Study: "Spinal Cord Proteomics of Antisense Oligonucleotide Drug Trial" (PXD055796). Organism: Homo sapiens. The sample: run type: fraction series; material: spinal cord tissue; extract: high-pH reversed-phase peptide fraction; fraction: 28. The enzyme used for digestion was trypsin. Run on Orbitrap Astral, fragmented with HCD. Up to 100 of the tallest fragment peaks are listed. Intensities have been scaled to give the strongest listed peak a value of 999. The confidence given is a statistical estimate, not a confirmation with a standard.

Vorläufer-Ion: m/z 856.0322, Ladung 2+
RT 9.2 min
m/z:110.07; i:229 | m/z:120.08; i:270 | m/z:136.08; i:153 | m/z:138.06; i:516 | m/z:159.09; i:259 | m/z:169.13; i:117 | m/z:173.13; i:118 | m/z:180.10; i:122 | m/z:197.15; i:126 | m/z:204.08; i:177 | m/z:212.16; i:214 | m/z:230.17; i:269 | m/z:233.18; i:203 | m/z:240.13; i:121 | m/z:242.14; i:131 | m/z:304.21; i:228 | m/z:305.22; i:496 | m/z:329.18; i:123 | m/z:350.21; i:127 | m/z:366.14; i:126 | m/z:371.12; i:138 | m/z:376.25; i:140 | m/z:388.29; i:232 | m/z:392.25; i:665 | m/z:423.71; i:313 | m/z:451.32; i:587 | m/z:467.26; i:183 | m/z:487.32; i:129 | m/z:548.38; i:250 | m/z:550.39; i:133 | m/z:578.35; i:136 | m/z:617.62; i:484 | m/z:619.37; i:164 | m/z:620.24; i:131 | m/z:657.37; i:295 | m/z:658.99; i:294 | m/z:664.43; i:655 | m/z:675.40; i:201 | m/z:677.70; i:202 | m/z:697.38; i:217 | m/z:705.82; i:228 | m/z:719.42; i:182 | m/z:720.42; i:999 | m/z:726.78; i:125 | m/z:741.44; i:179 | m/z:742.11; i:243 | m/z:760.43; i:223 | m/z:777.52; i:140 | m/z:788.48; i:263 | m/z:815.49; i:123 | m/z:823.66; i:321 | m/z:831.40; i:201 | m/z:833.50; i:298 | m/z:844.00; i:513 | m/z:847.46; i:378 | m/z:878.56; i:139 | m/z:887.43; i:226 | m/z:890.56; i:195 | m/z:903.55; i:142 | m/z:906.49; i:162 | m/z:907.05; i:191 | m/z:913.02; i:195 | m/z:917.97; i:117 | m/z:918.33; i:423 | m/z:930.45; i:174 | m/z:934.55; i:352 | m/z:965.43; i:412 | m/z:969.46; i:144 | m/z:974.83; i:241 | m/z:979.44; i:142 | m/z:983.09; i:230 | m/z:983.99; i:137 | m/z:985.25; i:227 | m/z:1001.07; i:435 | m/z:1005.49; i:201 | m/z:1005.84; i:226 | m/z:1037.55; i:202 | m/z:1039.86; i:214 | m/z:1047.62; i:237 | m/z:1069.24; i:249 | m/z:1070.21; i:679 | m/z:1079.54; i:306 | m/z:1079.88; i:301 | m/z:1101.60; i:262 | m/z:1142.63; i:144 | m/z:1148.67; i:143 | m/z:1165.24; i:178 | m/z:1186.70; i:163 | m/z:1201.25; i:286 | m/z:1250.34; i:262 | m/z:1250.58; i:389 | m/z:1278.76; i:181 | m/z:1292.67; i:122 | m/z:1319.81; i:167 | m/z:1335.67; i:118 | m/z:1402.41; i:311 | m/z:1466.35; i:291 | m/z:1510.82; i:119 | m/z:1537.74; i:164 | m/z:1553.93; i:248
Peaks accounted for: {"720.42": "b4", "392.25": "b1", "664.43": "y3", "451.32": "y1", "305.22": "tag ion", "934.55": "b6", "833.50": "b5", "1047.62": "b7", "1319.81": "y9", "619.37": "b3", "777.52": "y4", "878.56": "y5", "550.39": "y2", "487.32": "b2-H2O", "815.49": "b5-H2O"}
Call: [TMTpro]-SLNTLTLNVK[TMTpro]
Reliability: confident
Mods: a TMTpro tag on the N-terminus and a TMTpro tag on K10 | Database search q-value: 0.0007 | Protein: Flotillin-1 (FLOT1, O75955)